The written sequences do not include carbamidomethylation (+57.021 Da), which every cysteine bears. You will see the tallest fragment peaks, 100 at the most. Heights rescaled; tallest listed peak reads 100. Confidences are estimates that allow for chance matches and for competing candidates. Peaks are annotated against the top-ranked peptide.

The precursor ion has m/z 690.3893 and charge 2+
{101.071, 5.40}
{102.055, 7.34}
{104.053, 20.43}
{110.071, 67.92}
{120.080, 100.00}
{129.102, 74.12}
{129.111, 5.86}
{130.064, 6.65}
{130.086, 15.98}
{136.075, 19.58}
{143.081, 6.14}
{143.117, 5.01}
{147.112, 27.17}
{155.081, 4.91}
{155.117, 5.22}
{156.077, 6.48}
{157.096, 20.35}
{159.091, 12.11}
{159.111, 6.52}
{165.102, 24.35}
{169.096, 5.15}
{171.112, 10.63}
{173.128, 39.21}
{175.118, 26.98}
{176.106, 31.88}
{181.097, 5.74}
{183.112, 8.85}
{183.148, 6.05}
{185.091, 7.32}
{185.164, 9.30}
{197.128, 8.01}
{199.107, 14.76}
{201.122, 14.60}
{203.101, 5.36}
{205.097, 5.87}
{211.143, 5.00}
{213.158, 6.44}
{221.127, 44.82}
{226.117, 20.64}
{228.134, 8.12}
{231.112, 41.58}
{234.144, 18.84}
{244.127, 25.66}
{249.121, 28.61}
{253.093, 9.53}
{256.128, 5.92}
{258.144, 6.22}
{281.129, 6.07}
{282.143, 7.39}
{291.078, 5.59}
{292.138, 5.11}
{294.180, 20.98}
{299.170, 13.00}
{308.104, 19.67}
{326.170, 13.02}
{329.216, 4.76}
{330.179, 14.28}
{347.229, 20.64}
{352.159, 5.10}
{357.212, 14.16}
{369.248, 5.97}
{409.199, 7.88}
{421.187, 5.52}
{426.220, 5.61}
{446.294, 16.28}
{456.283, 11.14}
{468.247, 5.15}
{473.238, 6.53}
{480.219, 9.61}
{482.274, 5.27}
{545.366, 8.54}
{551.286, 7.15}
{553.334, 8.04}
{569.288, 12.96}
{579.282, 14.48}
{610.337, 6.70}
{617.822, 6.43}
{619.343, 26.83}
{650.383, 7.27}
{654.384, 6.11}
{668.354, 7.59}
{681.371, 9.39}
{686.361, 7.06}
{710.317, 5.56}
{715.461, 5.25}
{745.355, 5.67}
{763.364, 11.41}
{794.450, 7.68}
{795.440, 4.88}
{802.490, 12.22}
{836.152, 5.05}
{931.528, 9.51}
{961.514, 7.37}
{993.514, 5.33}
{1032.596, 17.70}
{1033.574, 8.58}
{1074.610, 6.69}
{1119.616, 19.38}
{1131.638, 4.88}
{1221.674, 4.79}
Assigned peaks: 147.112 y1 | 234.144 y2 | 347.229 y3 | 446.294 y4 | 545.366 y5 | 715.461 y7 | 802.490 y8 | 931.528 y9 | 1032.596 y10 | 249.121 b2 | 1033.574 b10 | 129.102 y1-H2O | 130.086 y1-NH3 | 329.216 y3-H2O | 231.112 b2-H2O | 330.179 b3-H2O | 221.127 a2 | 258.144 int SGL | 357.212 int SGLV | 369.248 int GLVV | 102.055 imm(E) | 120.080 imm(F)
Putative peptide: FTVTESGLVVISK (almost certain, 99%)
PTMs: none
Molecular formula: C63H106N14O20
Calculated mass: 1378.7708 Da
Precursor mass error: -4.9 ppm
Explained intensity: 37%
Protein: Glucose-1-phosphate adenylyltransferase (glgC1, A0A0K2GD78)
Protein positions: 388-400

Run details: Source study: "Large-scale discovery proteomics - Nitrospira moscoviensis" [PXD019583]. The sample was taken from Nitrospira moscoviensis. Conditions of this sample: run type: fraction series; strain: M-1; genome: NZ_CP011801.1; material: cells; medium: NOB mineral salts medium with nitrite; setting: membrane bioreactor, steady state; extract: soluble protein fraction, high pH reversed-phase fractionated; fraction: high pH fraction 6. For digestion, trypsin was used. Instrument used: Q Exactive.